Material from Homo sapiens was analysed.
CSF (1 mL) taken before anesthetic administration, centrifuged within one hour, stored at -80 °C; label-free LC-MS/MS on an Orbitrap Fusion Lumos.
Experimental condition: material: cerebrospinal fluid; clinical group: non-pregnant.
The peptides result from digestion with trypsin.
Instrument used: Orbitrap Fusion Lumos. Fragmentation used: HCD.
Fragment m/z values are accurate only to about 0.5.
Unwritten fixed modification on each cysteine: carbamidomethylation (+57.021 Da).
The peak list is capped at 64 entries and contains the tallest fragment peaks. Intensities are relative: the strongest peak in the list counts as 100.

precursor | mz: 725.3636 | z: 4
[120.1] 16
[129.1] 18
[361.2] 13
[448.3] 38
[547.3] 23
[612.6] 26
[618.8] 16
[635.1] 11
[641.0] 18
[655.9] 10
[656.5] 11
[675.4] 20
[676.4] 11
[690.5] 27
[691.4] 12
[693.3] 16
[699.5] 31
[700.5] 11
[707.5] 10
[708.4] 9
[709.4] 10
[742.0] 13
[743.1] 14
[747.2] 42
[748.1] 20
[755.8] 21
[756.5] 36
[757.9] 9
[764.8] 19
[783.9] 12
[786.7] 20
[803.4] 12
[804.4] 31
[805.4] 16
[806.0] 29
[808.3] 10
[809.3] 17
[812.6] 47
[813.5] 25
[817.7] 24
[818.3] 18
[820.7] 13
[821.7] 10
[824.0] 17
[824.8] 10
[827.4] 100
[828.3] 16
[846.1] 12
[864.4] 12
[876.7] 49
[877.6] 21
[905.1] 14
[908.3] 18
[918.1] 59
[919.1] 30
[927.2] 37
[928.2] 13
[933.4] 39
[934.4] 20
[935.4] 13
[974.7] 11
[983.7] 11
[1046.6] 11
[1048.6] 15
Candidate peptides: {"ADRQALNEHFQSILQTLEEQVSGER": "confident"}
Theoretical neutral mass: 2897.4268 Da
Precursor error: -0.5 ppm
Intensity explained: 40%
Backbone bonds with an ion: 12 of 24
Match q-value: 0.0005
Organism: Homo sapiens
Precursor neutral mass: 2897.425 Da
Peak identities:
[120.1] 16 = imm(F)
[129.1] 18 = none
[361.2] 13 = y3
[448.3] 38 = y4
[547.3] 23 = y5
[612.6] 26 = none
[618.8] 16 = none
[635.1] 11 = none
[641.0] 18 = none
[655.9] 10 = b11^2
[656.5] 11 = none
[675.4] 20 = y6
[676.4] 11 = y6 isotope
[690.5] 27 = b12-H2O^2
[691.4] 12 = none
[693.3] 16 = none
[699.5] 31 = b12^2
[700.5] 11 = none
[707.5] 10 = none
[708.4] 9 = none
[709.4] 10 = none
[742.0] 13 = none
[743.1] 14 = none
[747.2] 42 = none
[748.1] 20 = none
[755.8] 21 = b13^2
[756.5] 36 = none
[757.9] 9 = none
[764.8] 19 = none
[783.9] 12 = none
[786.7] 20 = none
[803.4] 12 = none
[804.4] 31 = y7
[805.4] 16 = y7 isotope
[806.0] 29 = none
[808.3] 10 = none
[809.3] 17 = none
[812.6] 47 = b14^2
[813.5] 25 = none
[817.7] 24 = none
[818.3] 18 = none
[820.7] 13 = none
[821.7] 10 = none
[824.0] 17 = none
[824.8] 10 = none
[827.4] 100 = none
[828.3] 16 = none
[846.1] 12 = none
[864.4] 12 = none
[876.7] 49 = b15^2
[877.6] 21 = none
[905.1] 14 = none
[908.3] 18 = none
[918.1] 59 = b16-H2O^2
[919.1] 30 = none
[927.2] 37 = b16^2
[928.2] 13 = none
[933.4] 39 = y8
[934.4] 20 = y8 isotope
[935.4] 13 = none
[974.7] 11 = b17-H2O^2
[983.7] 11 = b17^2
[1046.6] 11 = y9
[1048.6] 15 = none